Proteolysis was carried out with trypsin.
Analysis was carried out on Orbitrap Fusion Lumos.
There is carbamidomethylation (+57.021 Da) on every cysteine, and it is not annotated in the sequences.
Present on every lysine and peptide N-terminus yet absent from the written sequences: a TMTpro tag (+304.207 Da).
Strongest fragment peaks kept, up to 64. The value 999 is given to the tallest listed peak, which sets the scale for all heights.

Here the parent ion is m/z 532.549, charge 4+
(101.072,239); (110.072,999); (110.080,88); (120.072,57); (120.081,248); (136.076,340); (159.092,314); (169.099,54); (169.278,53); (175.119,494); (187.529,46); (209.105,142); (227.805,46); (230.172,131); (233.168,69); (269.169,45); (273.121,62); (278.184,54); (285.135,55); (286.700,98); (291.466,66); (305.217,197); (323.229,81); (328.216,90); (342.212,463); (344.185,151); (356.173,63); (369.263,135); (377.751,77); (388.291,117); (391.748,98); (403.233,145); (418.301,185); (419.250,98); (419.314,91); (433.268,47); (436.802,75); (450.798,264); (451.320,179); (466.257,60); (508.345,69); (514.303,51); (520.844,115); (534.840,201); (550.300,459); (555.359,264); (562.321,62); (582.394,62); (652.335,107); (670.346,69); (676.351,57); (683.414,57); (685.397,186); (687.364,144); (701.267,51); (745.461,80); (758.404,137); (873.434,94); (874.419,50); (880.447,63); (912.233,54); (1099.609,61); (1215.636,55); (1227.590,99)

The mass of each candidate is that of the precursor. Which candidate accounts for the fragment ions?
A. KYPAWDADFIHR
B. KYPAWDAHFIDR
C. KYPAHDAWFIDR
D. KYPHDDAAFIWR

Candidate B: KYPAWDAHFIDR. How many b and y ions match? 10 for A, 12 for B, 7 for C and 4 for D.

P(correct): 0.99
Annotation: imm. H 110.072 | y1 175.119 | y4 550.300 | imm. Y 136.076 | imm. W 159.092 | b2^2 450.798 | imm. F 120.081 | b4^2 534.840 | tag ion 305.217 | b6^2 685.397 | y5^2 344.185 | y3 403.233 | y5 687.364 | int. AH 209.105 | y6 758.404 | b1^2 369.263 | y10 1227.590 | y7 873.434 | y5-NH3 670.346 | int. AHF 356.173 | y2-NH3 273.121 | int. HF 285.135 | int. PA 169.099